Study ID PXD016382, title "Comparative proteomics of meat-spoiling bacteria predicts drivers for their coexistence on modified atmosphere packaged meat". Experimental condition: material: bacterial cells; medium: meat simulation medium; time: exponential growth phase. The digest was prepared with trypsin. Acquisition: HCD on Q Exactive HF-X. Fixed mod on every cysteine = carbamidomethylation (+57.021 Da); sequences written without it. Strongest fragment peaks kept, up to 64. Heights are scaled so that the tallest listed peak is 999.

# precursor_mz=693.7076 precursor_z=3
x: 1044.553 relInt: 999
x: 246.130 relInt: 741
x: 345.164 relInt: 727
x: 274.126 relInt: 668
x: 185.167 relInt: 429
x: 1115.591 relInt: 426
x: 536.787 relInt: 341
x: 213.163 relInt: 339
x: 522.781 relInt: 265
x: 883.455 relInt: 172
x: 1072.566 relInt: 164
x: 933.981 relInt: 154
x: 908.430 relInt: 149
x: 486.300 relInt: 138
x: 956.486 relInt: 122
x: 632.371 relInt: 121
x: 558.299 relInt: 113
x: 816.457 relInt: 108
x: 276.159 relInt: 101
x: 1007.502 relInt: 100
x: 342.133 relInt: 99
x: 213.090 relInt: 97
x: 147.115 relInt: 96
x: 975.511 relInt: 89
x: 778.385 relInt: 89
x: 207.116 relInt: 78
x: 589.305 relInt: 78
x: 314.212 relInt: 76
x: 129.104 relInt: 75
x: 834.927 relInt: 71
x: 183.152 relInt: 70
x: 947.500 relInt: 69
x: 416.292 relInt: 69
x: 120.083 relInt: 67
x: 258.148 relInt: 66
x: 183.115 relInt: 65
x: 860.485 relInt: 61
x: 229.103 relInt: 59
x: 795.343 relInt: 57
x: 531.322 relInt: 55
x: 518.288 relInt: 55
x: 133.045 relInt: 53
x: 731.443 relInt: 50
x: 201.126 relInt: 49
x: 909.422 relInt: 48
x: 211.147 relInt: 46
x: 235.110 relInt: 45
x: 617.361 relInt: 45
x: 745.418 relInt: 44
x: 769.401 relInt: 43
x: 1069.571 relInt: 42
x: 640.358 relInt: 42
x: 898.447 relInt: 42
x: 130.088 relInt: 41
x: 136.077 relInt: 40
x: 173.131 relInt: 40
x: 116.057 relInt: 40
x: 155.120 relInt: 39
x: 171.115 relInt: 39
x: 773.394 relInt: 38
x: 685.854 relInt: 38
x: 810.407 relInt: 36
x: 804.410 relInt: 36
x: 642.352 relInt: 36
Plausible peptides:
1. IVTPLGYEHLGYSYPIEK (99%)
Modified residues: none; Elemental formula: C99H147N21O28; Intensity explained: 24%; Bonds covered: 9 of 17; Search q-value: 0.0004; Taxon: Carnobacterium divergens; Order not shown by the fragments: I1-V2, G6-H9, G11-Y14, P15-I16
Assigned peaks:
147.115,y1
276.159,y2
486.300,y4
956.486,y8
1069.571,y9
778.385,y13 2+
834.927,y14 2+
883.455,y15 2+
589.305,y15 3+
933.981,y16 2+
213.163,b2
314.212,b3
129.104,y1-H2O
130.088,y1-NH3
258.148,y2-H2O
185.167,a2
136.077,imm(Y)
Likely interfering peptide: SFMDKGELVPDEVTNGIVK/3 at m/z 693.37, with b2 235.110, y4 416.292, b7 795.343, b8 908.430, b9 1007.502